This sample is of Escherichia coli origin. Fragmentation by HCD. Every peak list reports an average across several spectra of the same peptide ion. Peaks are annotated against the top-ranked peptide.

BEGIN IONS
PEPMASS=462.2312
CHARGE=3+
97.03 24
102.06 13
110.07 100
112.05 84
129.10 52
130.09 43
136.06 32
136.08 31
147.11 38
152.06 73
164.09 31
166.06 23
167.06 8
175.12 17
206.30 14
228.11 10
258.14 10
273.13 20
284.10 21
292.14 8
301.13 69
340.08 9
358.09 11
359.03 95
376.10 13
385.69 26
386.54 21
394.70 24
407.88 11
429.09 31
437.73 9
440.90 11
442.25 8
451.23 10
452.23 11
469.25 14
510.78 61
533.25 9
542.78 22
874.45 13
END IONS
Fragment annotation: imm. H at 110.07, b2+ at 301.13, y9-CH4SO++ at 510.78, y1-H2O+ at 129.10, y1-NH3+ at 130.09, y1+ at 147.11, imm. Y at 136.08, y9++ at 542.78, b4-H2O++ at 284.10, a2+ at 273.13, imm. E at 102.06, y10+++ at 407.88, prec-CH4SO+++ at 440.90, y2-H2O+ at 258.14
Rank 1: YHHM[Oxidation]RPASLEK (prob. 0.60)